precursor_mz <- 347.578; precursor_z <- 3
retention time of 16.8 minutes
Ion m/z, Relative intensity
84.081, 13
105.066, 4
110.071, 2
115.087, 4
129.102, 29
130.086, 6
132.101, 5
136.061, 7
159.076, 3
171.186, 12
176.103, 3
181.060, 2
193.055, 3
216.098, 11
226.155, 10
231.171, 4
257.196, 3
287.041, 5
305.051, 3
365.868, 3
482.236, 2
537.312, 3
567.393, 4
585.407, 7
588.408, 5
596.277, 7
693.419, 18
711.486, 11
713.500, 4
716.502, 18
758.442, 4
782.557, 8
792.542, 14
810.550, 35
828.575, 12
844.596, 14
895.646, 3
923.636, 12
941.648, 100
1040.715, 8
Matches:
1) VPKKKTKVL - 99%
Modifications: none | Calculated mass: 1039.7118 Da | Bonds covered: 6 of 8 | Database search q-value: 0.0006 | Precursor neutral mass: 1039.712 Da
Matched peaks:
132.101  y1+
231.171  y2+
588.408  y5+
716.502  y6+
844.596  y7+
941.648  y8+
810.550  b7+
923.636  y8-H2O+
792.542  b7-H2O+
782.557  a7+
1040.715  parent+
226.155  int(PK)
257.196  int(KK)
711.486  int(PKKKTK)
84.081  immonium K-NH3

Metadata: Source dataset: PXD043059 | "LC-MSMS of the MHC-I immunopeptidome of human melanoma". Sample origin: Homo sapiens. The sample: extract: MHC class I immunoprecipitated peptides. Take into account that no protease digestion was applied to these peptides. These spectra were measured on orbitrap.